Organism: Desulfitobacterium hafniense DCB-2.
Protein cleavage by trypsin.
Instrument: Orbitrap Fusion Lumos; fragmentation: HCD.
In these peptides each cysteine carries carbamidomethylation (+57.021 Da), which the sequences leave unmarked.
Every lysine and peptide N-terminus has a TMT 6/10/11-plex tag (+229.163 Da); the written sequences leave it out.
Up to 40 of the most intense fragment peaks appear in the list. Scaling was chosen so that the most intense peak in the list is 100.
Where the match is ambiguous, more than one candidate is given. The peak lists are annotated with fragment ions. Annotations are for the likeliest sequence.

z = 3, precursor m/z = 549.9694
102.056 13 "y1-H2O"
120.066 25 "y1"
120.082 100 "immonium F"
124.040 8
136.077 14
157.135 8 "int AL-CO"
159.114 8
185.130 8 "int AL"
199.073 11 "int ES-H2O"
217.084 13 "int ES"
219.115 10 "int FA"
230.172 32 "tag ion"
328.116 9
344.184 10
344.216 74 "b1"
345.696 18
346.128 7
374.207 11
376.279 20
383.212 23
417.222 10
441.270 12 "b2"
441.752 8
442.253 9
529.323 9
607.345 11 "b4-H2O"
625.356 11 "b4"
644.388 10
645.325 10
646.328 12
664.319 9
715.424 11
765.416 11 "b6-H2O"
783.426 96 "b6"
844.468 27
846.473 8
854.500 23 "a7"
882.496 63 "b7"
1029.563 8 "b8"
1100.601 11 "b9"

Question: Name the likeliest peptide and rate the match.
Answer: NPPSTGVFALESVT [99%]

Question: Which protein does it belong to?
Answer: Putative cell wall binding repeat 2-containing protein (Dhaf_4483, B8FWI6), residues 303 to 316.

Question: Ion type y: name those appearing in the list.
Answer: y1.